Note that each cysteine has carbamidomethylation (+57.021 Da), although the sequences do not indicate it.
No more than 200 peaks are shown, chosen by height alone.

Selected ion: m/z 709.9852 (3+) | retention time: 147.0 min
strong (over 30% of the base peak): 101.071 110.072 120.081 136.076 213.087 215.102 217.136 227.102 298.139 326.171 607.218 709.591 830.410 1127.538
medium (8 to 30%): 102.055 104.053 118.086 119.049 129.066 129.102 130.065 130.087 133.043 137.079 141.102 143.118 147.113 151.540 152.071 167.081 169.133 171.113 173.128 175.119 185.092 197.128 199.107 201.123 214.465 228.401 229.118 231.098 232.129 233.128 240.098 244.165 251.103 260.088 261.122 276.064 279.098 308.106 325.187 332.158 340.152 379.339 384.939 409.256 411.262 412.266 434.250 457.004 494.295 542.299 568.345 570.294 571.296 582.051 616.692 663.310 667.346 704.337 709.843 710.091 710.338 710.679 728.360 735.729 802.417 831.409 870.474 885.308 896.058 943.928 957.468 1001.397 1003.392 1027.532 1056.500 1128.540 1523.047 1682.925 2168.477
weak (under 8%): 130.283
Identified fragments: 118.086 -> y1 +V | 232.129 -> y2 +N | 1001.397 -> y8 | 326.171 -> b3 +LPD | 570.294 -> b5 +LM | 667.346 -> b6 +P | 830.410 -> b7 +Y | 1056.500 -> b9 +PE | 1127.538 -> b10 +A | 215.102 -> y2-NH3 | 542.299 -> a5 | 802.417 -> a7 | 298.139 -> int. PEA | 332.158 -> int. PSF | 607.218 -> int. PSFCD | 102.055 -> imm E | 104.053 -> imm M | 120.081 -> imm F | 133.043 -> imm C(cam) | 136.076 -> imm Y | 137.079 -> imm Y isotope | 571.296 -> b5 isotope | 831.409 -> b7 isotope | 1128.540 -> b10 isotope
Possible peptides:
1) LPDLMPYPEAPSFCDYNV	fairly confident
Modifications: only the fixed ones | Precursor error: +0.4 ppm | Precursor neutral mass: 2126.934 Da | Order not shown by the fragments: L1-D3, L4-M5, P8-E9, P11-Y16

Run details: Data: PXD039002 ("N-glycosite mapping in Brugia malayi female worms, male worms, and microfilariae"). The sample comes from Brugia malayi. Experimental condition: material: whole worms; time: adult male; treatment: PNGase F deglycosylation in 18O water; extract: total tryptic peptides (no enrichment). enzyme=trypsin. Data were collected on Q Exactive.